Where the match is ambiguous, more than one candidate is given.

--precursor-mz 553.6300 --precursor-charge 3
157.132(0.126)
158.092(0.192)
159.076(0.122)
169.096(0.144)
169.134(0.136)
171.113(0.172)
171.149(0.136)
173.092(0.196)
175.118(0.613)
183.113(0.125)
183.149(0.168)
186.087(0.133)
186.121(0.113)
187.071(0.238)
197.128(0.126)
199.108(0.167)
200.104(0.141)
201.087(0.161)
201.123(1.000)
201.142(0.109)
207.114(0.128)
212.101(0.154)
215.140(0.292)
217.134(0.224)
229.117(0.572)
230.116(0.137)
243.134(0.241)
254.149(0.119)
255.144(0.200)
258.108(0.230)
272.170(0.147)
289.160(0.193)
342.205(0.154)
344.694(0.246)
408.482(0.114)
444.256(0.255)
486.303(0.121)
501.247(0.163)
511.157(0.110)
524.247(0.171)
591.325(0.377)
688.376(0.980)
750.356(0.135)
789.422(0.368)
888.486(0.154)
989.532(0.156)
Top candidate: DLLEAGATVTPFATPR
Chance of being right: 0.99
Elemental formula: C74H119N19O24
Monoisotopic mass: 1657.8675 Da
Backbone bonds with an ion: 10 of 15
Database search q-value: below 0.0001
Protein's organism: Cupriavidus metallidurans
Measured neutral mass: 1657.868 Da
Order not shown by the fragments: D1-L2, E4-A7, A13-T14
Labelled peaks:
mz,ion
175.12,y1 +R
272.17,y2 +P
444.26,y4 +AT
591.33,y5 +F
688.38,y6 +P
344.69,y6²⁺
789.42,y7 +T
888.49,y8 +V
989.53,y9 +T
229.12,b2 +DL
342.21,b3 +L
158.09,y1-NH3
255.14,y2-NH3
201.12,a2
171.11,TP-CO internal
173.09,AT internal
199.11,TP internal
200.10,AGA internal
201.09,EA internal
215.14,LE-CO internal
243.13,LE internal
258.11,EAG internal

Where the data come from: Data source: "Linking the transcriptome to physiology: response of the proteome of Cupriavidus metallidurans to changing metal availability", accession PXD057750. Source organism: Cupriavidus metallidurans CH34. The sample: medium: Tris-buffered mineral salt medium with sodium gluconate. The protease here was trypsin. The measurements used Orbitrap Exploris 480 as the mass spectrometer and HCD for fragmentation.